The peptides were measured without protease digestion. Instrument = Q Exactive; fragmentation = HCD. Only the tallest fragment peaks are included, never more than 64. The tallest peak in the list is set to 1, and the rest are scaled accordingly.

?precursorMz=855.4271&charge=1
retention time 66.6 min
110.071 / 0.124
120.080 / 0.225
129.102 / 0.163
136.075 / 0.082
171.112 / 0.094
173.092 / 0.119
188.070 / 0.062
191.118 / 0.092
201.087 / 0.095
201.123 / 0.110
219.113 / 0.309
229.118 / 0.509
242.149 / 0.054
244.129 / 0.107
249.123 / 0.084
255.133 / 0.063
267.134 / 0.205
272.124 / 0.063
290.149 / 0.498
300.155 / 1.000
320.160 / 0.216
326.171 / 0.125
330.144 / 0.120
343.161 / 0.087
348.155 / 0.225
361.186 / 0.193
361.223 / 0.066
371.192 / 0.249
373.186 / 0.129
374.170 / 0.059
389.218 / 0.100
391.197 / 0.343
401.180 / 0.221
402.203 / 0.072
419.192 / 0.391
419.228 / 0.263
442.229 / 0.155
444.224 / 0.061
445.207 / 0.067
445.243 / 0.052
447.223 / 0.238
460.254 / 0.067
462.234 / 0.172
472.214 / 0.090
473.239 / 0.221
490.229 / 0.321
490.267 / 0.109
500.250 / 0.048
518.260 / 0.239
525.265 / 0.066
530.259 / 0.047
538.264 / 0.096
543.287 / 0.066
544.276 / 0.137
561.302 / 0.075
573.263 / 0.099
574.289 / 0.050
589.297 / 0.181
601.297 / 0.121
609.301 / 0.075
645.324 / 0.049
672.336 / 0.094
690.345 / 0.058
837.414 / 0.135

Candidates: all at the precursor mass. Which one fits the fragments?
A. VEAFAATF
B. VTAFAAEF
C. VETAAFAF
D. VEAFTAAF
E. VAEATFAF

A, namely VEAFAATF. Matched b and y ions by option: 7 for A, 5 for B, 2 for C, 4 for D and 4 for E.

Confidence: high, 99%
Labelled peaks: 267.13 y2, 229.12 b2, 300.16 b3, 447.22 b4, 518.26 b5, 589.30 b6, 690.35 b7, 249.12 y2-H2O, 320.16 y3-H2O, 391.20 y4-H2O, 538.26 y5-H2O, 609.30 y6-H2O, 500.25 b5-H2O, 672.34 b7-H2O, 201.12 a2, 419.23 a4, 490.27 a5, 561.30 a6, 837.41 precursor-H2O, 244.13 internal AAT, 290.15 internal AFA, 330.14 internal EAF-H2O, 348.16 internal EAF, 361.19 internal AFAA, 419.19 internal EAFA, 120.08 imm F